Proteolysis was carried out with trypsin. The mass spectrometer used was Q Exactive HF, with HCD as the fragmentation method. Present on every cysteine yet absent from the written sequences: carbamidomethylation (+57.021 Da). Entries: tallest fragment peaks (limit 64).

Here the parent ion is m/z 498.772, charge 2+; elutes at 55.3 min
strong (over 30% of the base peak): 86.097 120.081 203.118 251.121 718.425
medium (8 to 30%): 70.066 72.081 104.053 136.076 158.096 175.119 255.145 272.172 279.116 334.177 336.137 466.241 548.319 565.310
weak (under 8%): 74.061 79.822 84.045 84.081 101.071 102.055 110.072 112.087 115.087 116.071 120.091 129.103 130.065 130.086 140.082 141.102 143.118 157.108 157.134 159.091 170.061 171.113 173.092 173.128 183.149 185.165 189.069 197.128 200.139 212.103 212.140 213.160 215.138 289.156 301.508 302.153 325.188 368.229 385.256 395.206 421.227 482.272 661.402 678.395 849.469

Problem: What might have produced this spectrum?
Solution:
1. FMGLYLPR - 99%

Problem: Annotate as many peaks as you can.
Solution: immonium P 70.066 | immonium L/I 86.097 | immonium M 104.053 | immonium R-NH3 112.087 | immonium F 120.081 | immonium Y 136.076 | int. GL-CO 143.118 | y1-H2O 157.108 | int. GL 171.113 | y1 175.119 | int. MG 189.069 | a2 251.121 | y2-NH3 255.145 | y2 272.172 | b2 279.116 | int. MGL 302.153 | int. GLY 334.177 | b3 336.137 | y3-NH3 368.229 | y3 385.256 | y4 548.319 | y5 661.402 | y6 718.425 | y7 849.469